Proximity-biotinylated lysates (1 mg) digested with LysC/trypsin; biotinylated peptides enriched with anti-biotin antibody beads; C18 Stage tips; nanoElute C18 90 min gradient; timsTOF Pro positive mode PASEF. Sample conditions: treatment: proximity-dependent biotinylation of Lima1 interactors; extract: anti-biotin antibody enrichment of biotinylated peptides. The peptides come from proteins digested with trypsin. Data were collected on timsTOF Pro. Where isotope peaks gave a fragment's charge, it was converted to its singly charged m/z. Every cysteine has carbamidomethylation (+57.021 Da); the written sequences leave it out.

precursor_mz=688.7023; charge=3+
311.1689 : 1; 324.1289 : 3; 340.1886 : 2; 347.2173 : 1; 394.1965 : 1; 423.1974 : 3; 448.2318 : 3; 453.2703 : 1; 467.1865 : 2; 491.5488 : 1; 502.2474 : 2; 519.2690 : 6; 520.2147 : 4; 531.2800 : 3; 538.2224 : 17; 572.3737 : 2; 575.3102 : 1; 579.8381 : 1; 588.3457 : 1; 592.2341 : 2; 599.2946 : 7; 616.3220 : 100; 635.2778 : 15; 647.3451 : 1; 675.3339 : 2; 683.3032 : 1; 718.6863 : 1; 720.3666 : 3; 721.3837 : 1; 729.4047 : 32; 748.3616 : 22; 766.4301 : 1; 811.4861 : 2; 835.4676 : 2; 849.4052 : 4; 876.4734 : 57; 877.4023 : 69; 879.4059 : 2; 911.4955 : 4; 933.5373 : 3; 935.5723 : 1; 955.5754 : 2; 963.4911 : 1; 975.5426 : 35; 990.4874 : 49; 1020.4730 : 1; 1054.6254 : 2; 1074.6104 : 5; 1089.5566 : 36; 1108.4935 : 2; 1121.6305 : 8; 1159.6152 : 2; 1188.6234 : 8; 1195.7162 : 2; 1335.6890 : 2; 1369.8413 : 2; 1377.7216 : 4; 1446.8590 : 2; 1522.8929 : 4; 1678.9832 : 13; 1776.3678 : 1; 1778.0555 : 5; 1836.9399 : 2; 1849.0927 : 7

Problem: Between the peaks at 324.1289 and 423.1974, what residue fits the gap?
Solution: The peaks are 99.0685 apart, matching valine (V) with residue mass 99.0684.

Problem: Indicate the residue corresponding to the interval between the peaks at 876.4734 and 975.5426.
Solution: The residue mass of valine (V) is 99.0684, which matches the gap of 99.0692.

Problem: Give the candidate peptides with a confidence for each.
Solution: {"AHDVDPIELVVFLPALCR": "almost certain, 99%"}

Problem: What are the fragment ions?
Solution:
y3	448.2318
y4	519.2690
y5	616.3220
y6	729.4047
y7	876.4734
y8	975.5426
y9	1074.6104
b3	324.1289
b4	423.1974
b5	538.2224
b6	635.2778
b7	748.3616
b8	877.4023
b9	990.4874
b10	1089.5566
b11	1188.6234
b12	1335.6890
y4-NH3	502.2474
y5-NH3	599.2946
b5-H2O	520.2147
a7	720.3666
a8	849.4052
int(PIE)	340.1886
int(PIEL)	453.2703
int(HDVD)	467.1865

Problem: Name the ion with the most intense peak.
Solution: m/z 616.3220 is identified as y5, representing the last 5 residues (PALCR), charge 1+.

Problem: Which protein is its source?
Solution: Large ribosomal subunit protein eL8 (Rpl7a, P12970), residues 158 to 175.

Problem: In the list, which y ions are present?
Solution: y3, y4, y5, y6, y7, y8 and y9.

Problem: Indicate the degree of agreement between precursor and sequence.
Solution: The error is -1.1 ppm relative to the theoretical m/z of 688.7031.